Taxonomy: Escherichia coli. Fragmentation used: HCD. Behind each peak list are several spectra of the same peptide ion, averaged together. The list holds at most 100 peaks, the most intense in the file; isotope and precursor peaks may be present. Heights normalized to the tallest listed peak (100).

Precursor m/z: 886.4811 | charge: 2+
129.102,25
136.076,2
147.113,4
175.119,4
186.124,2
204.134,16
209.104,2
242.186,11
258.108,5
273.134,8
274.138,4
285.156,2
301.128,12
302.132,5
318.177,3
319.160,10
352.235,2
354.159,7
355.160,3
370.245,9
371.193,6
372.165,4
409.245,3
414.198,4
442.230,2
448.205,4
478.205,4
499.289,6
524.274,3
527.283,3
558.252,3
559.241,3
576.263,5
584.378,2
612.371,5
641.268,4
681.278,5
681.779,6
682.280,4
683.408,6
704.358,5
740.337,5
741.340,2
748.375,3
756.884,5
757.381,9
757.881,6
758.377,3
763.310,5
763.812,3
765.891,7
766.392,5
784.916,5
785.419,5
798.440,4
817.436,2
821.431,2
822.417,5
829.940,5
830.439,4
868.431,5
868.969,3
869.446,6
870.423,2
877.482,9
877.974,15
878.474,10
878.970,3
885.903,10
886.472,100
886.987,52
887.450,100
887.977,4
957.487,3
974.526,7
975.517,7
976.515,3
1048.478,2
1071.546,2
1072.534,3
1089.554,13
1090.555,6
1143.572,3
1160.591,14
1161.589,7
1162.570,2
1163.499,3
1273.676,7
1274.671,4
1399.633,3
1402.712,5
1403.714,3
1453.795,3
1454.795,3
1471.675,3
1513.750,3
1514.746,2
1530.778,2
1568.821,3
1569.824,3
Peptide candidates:
* LKQELANGTLKQEN[Deamidated]GK 99%
Modified residues: deamidation on N14 | Theoretical neutral mass: 1770.9476 Da | Cleavages seen: 14 of 15 | Source protein: Multidrug efflux pump subunit AcrA (acrA, P0AE06) | Position in protein: 226-241 | Organism: Escherichia coli
Fragment matches:
- 147.113: y1
- 204.134: y2
- 319.160: y3
- 448.205: y4
- 576.263: y5
- 704.358: y6
- 817.436: y7
- 975.517: y9
- 1089.554: y10
- 1160.591: y11
- 1273.676: y12
- 1402.712: y13
- 1530.778: y14
- 765.891: y14(2+)
- 829.940: y15(2+)
- 242.186: b2
- 370.245: b3
- 499.289: b4
- 612.371: b5
- 683.408: b6
- 1453.795: b13
- 1568.821: b14
- 784.916: b14(2+)
- 129.102: y1-18
- 186.124: y2-18
- 558.252: y5-18
- 559.241: y5-17
- 1071.546: y10-18
- 1072.534: y10-17
- 1143.572: y11-17
- 1513.750: y14-17
- 756.884: y14-18(2+)
- 757.381: y14-17(2+)
- 821.431: y15-17(2+)
- 352.235: b3-18
- 584.378: a5
- 877.482: precursor-18(2+)
- 877.974: precursor-17(2+)
- 886.472: precursor(2+)
- 258.108: int. QE
- 371.193: int. QEL
- 442.230: int. QELA
- 757.881: y14-17(2+) M+1
- 758.377: y14-17(2+) M+2
- 766.392: y14(2+) M+1
- 785.419: b14(2+) M+1
- 830.439: y15(2+) M+1
- 878.474: precursor-17(2+) M+1
- 878.970: precursor-17(2+) M+2
- 886.987: precursor(2+) M+1
- 976.515: y9 M+1
- 1090.555: y10 M+1
- 1161.589: y11 M+1
- 1274.671: y12 M+1
- 1403.714: y13 M+1
- 1454.795: b13 M+1
- 1514.746: y14-17 M+1
- 1569.824: b14 M+1